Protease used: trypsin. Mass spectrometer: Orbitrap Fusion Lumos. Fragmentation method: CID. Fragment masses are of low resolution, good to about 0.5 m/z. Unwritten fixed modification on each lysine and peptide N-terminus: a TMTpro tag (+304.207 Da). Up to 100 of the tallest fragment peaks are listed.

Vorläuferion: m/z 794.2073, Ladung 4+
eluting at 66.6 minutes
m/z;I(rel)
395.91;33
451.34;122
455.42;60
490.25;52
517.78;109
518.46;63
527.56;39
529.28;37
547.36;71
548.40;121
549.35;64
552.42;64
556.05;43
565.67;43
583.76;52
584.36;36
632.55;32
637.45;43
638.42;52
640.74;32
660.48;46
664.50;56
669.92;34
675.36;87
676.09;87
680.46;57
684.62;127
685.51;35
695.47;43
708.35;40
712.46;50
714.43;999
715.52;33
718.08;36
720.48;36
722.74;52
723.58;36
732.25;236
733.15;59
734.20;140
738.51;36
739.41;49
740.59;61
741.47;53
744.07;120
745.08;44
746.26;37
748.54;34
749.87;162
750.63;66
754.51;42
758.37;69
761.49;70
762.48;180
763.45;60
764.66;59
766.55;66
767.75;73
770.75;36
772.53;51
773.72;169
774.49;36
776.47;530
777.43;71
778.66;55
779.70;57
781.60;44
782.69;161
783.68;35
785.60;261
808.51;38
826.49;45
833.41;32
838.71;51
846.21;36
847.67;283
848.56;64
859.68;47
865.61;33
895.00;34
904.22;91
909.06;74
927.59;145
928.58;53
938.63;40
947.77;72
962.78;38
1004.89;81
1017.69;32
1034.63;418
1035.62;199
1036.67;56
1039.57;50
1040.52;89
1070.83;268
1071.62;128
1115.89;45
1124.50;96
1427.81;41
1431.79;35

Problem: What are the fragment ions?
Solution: 451.34 y1, 517.78 y6++, 548.40 b8++, 552.42 y2, 638.42 b3, 675.36 b11-H2O++, 680.46 y3, 684.62 b11++, 732.25 b12-H2O++, 734.20 y7++, 739.41 b4, 749.87 y15+++, 808.51 b5-H2O, 826.49 b5, 847.67 y9++, 904.22 y10++, 927.59 b6, 928.58 b6 M+1, 1004.89 y12++, 1034.63 y6, 1035.62 y6 M+1, 1040.52 y13++, 1070.83 b15++, 1124.50 y15++

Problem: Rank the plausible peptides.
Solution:
* SFVTSTPAANSLINKPQEQTK (99%)

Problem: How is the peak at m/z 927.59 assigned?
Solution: That peak, m/z 927.59, is b6: the first 6 residues (SFVTST), charge 1+.

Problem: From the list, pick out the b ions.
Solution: b3, b4, b5, b6, b8, b11 and b15.

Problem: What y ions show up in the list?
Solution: y1, y2, y3, y6, y7, y9, y10, y12, y13 and y15.

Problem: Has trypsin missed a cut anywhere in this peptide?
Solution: There are none.